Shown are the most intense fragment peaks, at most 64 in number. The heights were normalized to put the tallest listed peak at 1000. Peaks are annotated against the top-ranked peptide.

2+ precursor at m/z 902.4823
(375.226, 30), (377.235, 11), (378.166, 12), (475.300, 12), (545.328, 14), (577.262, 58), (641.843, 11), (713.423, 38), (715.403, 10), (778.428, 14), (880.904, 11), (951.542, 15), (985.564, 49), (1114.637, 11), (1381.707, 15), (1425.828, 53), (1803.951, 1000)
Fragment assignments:
ion	m/z
p+	1803.951
b5+	577.262
y10+	985.564
y7+	713.423
y3+	375.226
y5+	545.328
y15++	778.428
b3+	378.166
Proposed peptide: FTEQALESGKPAAVVEK
Certainty: 0.90
Mass error: +4.8 ppm; Explained intensity: 89%; Backbone bonds with an ion: 7 of 16; From protein: Elongation factor Ts (tsf, B8GWS2); Protein positions: 221-237; Species: Caulobacter vibrioides; Measured neutral mass: 1802.950 Da; Specificity: one end was not made by the enzyme; Residues the ladder does not order: F1-T2, Q4-A5, L6-E7, S8-K10, P11-A12, A13-V14, V15-K17

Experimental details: The sample comes from Caulobacter vibrioides NA1000. Sample conditions: strain: NA1000; medium: PYE. For digestion, trypsin was used. Acquisition instrument: timsTOF Pro.